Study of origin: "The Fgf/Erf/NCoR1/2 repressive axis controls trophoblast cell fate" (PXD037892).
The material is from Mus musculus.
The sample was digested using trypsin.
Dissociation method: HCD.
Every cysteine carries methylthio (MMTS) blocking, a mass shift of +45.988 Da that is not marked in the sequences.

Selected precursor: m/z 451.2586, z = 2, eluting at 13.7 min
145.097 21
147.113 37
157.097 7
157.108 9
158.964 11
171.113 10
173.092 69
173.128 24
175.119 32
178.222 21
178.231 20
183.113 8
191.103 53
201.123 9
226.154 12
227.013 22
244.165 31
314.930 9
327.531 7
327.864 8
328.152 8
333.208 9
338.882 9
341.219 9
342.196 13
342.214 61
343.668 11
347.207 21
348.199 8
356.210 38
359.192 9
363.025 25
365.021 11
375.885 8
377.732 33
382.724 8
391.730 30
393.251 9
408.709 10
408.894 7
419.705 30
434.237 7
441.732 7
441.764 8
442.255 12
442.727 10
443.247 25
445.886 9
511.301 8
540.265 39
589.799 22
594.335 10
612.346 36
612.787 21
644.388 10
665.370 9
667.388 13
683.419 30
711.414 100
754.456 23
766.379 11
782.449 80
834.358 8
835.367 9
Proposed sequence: KRPETVAT - very likely
Modifications: none
Formula: C38H68N12O13
Theoretical neutral mass: 900.5029 Da
Precursor mass error: -0.3 ppm
Backbone bonds with an ion: 4 of 7
Protein: Unconventional myosin-Ic (Myo1c, Q9WTI7)
Position in protein: 595-602
Order not fixed by the main ion series: K1-E4
Explained peaks: 191.103 (y2+); 511.301 (b4+); 612.346 (b5+); 711.414 (b6+); 356.210 (b6++); 782.449 (b7+); 391.730 (b7++); 173.092 (y2-H2O+); 594.335 (b5-H2O+); 347.207 (b6-H2O++); 382.724 (b7-H2O++); 683.419 (a6+); 754.456 (a7+); 442.255 (precursor-H2O++); 328.152 (internal-PET)